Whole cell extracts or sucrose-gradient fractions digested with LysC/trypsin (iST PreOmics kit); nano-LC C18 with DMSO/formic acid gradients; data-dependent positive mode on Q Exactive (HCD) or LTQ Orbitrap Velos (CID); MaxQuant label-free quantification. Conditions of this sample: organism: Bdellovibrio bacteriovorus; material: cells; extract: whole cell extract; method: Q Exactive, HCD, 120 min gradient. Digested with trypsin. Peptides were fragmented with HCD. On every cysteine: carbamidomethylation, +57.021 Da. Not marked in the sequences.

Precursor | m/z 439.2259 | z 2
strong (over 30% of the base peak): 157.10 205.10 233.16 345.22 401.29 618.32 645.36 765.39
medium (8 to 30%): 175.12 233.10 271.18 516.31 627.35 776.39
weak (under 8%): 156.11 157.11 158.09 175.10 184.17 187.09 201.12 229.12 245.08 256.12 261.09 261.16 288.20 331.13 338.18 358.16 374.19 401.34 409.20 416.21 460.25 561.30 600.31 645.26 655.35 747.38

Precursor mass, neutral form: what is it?
First m/z − 1.00728, then × 2: 876.437 Da.

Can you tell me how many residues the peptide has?
7 residues in total.

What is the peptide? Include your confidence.
TMEDILR
Confidence in the match: very high, 99%

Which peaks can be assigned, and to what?
645.36 y5, 205.10 a2, 401.29 y3, 516.31 y4, 175.12 y1, 776.39 y6, 627.35 y5-H2O, 233.10 b2, 271.18 y2-NH3, 245.08 int ED, 358.16 int EDI, 288.20 y2, 158.09 y1-NH3, 157.11 y1-H2O, 229.12 int DI, 201.12 int DI-CO, 261.09 int ME
Looks chimeric with: LFGTDGIR/2 at m/z 439.74, with 261.16 b2, 345.22 y3, 460.25 y4, 561.30 y5, 618.32 y6, 765.39 y7